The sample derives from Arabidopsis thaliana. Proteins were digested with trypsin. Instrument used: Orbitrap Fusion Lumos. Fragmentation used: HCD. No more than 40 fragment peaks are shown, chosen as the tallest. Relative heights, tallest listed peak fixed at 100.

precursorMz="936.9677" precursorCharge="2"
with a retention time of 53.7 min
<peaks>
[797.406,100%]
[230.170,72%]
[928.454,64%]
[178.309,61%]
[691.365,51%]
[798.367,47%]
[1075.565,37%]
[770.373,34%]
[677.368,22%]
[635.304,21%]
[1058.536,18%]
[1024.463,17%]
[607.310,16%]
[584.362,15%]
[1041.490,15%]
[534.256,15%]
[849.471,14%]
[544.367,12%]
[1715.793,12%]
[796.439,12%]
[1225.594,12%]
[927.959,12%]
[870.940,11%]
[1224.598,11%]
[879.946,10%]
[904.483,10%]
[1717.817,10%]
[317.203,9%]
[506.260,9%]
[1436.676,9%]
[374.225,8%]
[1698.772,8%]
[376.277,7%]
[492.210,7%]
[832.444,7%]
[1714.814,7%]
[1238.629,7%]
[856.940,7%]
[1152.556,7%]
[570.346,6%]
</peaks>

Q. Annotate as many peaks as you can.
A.
intact tag 230.170
b1 317.203
b2 374.225
y4 492.210
a3 506.260
b3 534.256
internal K[TMT6plex]PD 570.346
internal PEK[TMT6plex] 584.362
a4 607.310
b4 635.304
b8²⁺ 691.365
a5 770.373
internal PEK[TMT6plex]PD 796.439
b10²⁺ 797.406
b5 798.367
y5-NH3 832.444
y5 849.471
b11²⁺ 870.940
p-H2O²⁺ 927.959
p-NH3²⁺ 928.454
b7 1024.463
y7-NH3 1058.536
y7 1075.565
y8 1238.629

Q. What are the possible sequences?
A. [TMT6plex]-SGC[Carbamidomethyl]TYPEK[TMT6plex]PDFN - confident, 99%

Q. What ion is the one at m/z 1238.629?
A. m/z 1238.629 is labelled y8, which refers to the last 8 residues (YPEKPDFN), charge 1+.

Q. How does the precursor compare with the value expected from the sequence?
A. Calculation gives m/z 936.9637, hence an error of +4.2 ppm.

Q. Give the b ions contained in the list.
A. b1, b2, b3, b4, b5, b7, b8, b10 and b11.